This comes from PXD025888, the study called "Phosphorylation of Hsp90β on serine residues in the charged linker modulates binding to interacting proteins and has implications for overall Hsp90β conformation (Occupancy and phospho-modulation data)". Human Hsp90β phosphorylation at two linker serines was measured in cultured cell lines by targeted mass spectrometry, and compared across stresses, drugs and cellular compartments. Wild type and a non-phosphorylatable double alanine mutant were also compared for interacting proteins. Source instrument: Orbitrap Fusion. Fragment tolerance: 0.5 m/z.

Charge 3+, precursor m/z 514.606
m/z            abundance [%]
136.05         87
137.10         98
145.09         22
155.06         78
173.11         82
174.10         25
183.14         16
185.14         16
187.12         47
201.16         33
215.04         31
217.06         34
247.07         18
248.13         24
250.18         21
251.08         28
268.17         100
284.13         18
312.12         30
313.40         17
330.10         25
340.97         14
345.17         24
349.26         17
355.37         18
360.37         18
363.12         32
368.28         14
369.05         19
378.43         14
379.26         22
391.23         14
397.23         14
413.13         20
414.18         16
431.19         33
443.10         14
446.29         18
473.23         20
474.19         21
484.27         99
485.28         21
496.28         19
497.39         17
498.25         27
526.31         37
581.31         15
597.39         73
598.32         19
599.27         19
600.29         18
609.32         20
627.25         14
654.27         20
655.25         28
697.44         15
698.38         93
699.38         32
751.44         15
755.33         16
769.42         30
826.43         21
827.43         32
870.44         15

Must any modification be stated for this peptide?
Yes. Modification(s): a heavy SILAC label on K2 and a heavy SILAC label on K13.

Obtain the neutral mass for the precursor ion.
1540.796 Da, which is the difference m/z − 1.00728 multiplied by 3.

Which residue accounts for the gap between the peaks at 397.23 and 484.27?
The gap comes to 87.04. The residue that fits is serine (S), residue mass 87.03.

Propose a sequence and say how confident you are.
QK[Label:13C(6)15N(2)]DYETATLSEIK[Label:13C(6)15N(2)]
How sure: 0.99

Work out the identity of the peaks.
imm Y: 136.05
y1-H2O: 137.10
y1: 155.06
b2-NH3: 248.13
y2-H2O: 250.18
y2: 268.17
b3-NH3: 363.12
y3: 397.23
b8^2: 473.23
y4: 484.27
y4+i: 485.28
y5: 597.39
y5+i: 598.32
b5-H2O: 654.27
b5-NH3: 655.25
y6: 698.38
y6+i: 699.38
b6-H2O: 755.33
y7: 769.42
y8: 870.44

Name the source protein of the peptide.
Alpha-actinin-1 (ACTN1, P12814), residues 419 to 431.

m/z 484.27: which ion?
m/z 484.27: y4, the last 4 residues (SEIK), charge 1+.

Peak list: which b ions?
b8.